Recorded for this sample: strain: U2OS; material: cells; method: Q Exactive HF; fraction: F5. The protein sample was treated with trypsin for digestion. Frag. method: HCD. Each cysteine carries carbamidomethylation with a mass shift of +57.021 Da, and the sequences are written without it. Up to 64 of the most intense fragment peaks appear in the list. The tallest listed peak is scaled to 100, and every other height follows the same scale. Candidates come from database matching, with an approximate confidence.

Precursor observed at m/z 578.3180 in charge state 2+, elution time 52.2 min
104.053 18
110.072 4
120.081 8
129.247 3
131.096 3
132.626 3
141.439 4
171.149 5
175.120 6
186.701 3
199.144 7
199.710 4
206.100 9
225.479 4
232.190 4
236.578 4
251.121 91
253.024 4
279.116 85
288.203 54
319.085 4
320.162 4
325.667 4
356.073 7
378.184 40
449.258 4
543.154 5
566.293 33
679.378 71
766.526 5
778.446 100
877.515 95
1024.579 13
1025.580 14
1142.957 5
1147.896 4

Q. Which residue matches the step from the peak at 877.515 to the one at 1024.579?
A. The spacing comes out at 147.064. That corresponds to phenylalanine (F), residue mass 147.068.

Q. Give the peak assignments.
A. y(1) = 175.120, y(2) = 288.203, y(4) = 566.293, y(5) = 679.378, y(6) = 778.446, y(7) = 877.515, y(8) = 1024.579, b(2) = 279.116, b(3) = 378.184, a(2) = 251.121, internal VV-28 = 171.149, internal VV = 199.144, immonium M = 104.053, immonium F = 120.081, y(8)+i = 1025.580

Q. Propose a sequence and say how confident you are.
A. MFVVIYDLR
ID confidence: 99%
Could also be: none found